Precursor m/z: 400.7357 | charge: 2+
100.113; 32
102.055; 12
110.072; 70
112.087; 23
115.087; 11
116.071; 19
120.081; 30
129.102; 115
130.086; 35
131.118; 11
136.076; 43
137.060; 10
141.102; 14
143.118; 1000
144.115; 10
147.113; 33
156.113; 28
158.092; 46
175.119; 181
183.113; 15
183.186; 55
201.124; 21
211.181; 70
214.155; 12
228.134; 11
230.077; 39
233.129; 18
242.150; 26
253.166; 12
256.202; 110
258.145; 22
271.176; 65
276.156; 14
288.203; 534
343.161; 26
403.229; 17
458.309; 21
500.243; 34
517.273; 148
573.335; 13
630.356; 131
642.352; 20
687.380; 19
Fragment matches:
175.119 y1
288.203 y2
458.309 y4
573.335 y5
687.380 y6
228.134 b2
343.161 b3
158.092 y1-NH3
271.176 y2-NH3
112.087 immonium R-NH3
Sequence: INDGLLR
Posterior probability: 0.98
Modifications: none | Formula: C34H61N11O11 | Calculated monoisotopic mass: 799.4552 Da | Error: +2.1 ppm | Share of listed intensity explained: 30% | Bond coverage: 5 of 6 | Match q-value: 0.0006 | Precursor neutral mass: 799.457 Da | Order taken from the database: G4-L5

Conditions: Species: Rattus norvegicus. Conditions of this sample: method: nanoLC-MS/MS, data-dependent acquisition, label-free. Protease: trypsin.